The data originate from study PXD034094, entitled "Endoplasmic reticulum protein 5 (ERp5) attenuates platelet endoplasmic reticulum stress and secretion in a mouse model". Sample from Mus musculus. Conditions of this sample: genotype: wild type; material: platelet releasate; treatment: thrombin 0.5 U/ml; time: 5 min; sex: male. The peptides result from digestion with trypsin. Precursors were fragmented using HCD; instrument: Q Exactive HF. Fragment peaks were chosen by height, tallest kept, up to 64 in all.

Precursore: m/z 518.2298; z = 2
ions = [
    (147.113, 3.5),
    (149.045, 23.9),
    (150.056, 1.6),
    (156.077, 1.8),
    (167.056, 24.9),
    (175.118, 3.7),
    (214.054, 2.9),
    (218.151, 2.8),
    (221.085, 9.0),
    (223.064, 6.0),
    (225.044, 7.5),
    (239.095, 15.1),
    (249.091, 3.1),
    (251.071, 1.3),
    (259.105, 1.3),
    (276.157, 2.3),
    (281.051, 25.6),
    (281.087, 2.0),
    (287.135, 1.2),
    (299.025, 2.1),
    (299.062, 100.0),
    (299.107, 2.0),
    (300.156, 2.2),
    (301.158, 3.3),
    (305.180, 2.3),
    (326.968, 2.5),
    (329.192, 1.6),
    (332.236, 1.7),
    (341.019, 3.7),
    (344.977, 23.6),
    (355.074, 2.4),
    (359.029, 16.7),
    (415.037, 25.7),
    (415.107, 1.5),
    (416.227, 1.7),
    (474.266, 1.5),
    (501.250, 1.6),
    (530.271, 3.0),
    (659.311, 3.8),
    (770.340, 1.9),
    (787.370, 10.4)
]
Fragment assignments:
- y1 +R, 175.118
- y3 +GP, 329.192
- y4 +S, 416.227
- y5 +N, 530.271
- y6 +E, 659.311
- y7 +Q, 787.370
- b2 +TM(+15.99), 249.091
- y7-NH3, 770.340
Best candidate: TM(+15.99)QENSGPR
How sure: 0.90
Monoisotopic mass: 1034.4451 Da | Error: -0.1 ppm | Matched intensity: 8% | Cleavages seen: 6 of 8 | Precursor neutral mass: 1034.445 Da | Stretches of unproven order: T1-M2, G7-P8